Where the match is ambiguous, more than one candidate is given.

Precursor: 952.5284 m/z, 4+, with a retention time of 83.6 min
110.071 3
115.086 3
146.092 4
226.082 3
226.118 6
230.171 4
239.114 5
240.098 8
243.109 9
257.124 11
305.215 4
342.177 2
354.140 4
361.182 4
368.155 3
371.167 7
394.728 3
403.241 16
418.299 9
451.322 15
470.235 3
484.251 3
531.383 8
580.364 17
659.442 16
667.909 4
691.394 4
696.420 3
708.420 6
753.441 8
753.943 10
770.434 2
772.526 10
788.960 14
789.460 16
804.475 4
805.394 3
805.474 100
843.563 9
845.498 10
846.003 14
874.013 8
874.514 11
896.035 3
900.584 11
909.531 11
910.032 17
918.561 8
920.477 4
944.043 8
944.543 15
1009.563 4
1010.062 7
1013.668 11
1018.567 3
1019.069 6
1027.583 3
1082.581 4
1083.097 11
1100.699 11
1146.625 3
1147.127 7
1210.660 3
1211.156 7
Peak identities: imm. H 110.071 | internal PQ 226.118 | internal NQ 243.109 | internal QQ 257.124 | intact tag 305.215 | internal QVN 342.177 | internal NQQ 371.167 | y4-NH3++ 394.728 | y4++ 403.241 | b1 418.299 | y1 451.322 | internal QQVN 470.235 | internal QQQV 484.251 | b2 531.383 | y2 580.364 | b3 659.442 | b10++ 667.909 | y3-NH3 691.394 | b11++ 696.420 | y3 708.420 | b12++ 753.441 | b12++ isotope 753.943 | b4 772.526 | b13++ 788.960 | b13++ isotope 789.460 | y4 805.474 | b5 843.563 | b14++ 845.498 | b14++ isotope 846.003 | b15++ 874.013 | b15++ isotope 874.514 | b6 900.584 | b16++ 909.531 | b16++ isotope 910.032 | y5 918.561 | b17-H2O++ 944.043 | b17-NH3++ 944.543 | b18-H2O++ 1009.563 | b18-NH3++ 1010.062 | b7 1013.668 | b18++ 1018.567 | b18++ isotope 1019.069 | b8 1100.699 | b20++ 1146.625 | b20++ isotope 1147.127 | b21++ 1210.660 | b21++ isotope 1211.156
Matches:
- [+304.2071]-LLQIAGISPHGNALGASMQQQVNQQIPQEK[+304.2071] 99%
Modifications: a TMTpro tag on the N-terminus and a TMTpro tag on K30
Formula: C153[13C]14H278N44[15N]4O50S
Calculated mass: 3806.0758 Da
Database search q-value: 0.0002
Measured neutral mass: 3806.084 Da

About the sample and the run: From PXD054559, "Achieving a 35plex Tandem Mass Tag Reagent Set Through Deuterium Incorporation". The specimen is from Homo sapiens. Sample details: material: cells. The digestion used trypsin. MS2 fragmentation method: HCD.